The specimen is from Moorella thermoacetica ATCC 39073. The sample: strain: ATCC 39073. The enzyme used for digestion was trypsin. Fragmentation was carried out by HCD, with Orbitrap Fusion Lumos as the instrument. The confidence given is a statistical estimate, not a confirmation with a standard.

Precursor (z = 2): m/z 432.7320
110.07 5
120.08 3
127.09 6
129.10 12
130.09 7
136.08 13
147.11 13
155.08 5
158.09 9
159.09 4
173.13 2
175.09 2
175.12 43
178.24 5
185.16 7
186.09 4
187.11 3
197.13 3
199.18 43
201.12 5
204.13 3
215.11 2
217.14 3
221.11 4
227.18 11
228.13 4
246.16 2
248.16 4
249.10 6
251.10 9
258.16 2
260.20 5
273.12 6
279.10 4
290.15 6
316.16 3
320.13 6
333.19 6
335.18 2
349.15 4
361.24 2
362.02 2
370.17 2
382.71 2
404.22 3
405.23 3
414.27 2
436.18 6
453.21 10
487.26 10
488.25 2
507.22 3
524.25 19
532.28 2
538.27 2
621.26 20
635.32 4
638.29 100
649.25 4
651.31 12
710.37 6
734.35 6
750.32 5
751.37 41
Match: ILNAYDR
Reliability: 0.99
Not ruled out: none found
Modified residues: none
Chemical formula: C38H61N11O12
Explained intensity: 65%
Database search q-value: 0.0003
Precursor neutral mass: 863.449 Da
Stretches of unproven order: none
Peak identities:
175.12	y1 +R
290.15	y2 +D
453.21	y3 +Y
524.25	y4 +A
638.29	y5 +N
751.37	y6 +L
227.18	b2 +IL
158.09	y1-NH3
273.12	y2-NH3
436.18	y3-NH3
507.22	y4-NH3
621.26	y5-NH3
734.35	y6-NH3
199.18	a2
186.09	int NA
228.13	int LN
251.10	int YD-CO
279.10	int YD
349.15	int NAY
136.08	imm(Y)